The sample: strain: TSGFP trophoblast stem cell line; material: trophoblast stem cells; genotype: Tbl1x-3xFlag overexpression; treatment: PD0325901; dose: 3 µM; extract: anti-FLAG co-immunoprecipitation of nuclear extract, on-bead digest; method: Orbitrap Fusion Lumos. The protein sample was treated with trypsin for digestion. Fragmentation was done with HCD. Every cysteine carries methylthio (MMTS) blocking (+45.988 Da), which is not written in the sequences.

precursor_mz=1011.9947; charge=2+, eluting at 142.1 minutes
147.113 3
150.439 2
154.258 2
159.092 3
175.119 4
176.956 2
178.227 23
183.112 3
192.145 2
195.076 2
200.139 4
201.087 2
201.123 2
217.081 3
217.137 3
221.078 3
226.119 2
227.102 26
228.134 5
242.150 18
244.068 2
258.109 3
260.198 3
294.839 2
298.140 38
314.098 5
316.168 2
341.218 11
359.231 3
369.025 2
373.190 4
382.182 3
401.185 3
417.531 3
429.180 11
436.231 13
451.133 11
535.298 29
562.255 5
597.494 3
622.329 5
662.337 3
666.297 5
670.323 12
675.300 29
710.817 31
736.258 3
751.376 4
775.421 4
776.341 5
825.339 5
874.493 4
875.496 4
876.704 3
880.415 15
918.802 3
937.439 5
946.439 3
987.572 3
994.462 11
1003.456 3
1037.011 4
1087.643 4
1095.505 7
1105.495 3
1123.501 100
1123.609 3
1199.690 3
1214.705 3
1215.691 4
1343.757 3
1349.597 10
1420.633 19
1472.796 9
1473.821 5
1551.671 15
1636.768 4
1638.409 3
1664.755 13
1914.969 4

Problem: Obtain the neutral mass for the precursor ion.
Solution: Take the m/z, subtract 1.00728, multiply what remains by 2, and you get 2021.975 Da.

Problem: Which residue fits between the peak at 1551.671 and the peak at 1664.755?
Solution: With a residue mass of 113.084, leucine or isoleucine (L/I) matches the gap of 113.084.

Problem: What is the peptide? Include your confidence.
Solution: AQVHVSEEGGEPEAMLQVL
Estimated probability: 99%
Also possible: none close

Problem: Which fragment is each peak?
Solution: b11 = 1123.501, internal PEA = 298.140, b14 2+ = 710.817, b5 = 535.298, b13 2+ = 675.300, internal EP = 227.102, b14 = 1420.633, internal LQ = 242.150, b8 = 880.415, b15 = 1551.671, b4 = 436.231, b16 = 1664.755, internal PEAMLQ = 670.323, internal PEAM = 429.180, b10 = 994.462, y3-H2O = 341.218, b13 = 1349.597, a11 = 1095.505, internal QV = 228.134, b15 2+ = 776.341, b6 = 622.329, b11 2+ = 562.255, b9 = 937.439, b13-H2O 2+ = 666.297, internal QV-CO = 200.139, b7 = 751.376, internal MLQ = 373.190, a16 = 1636.768, b11-H2O = 1105.495, y3 = 359.231, b18 2+ = 946.439, internal SE = 217.081, internal AML = 316.168, internal EA = 201.087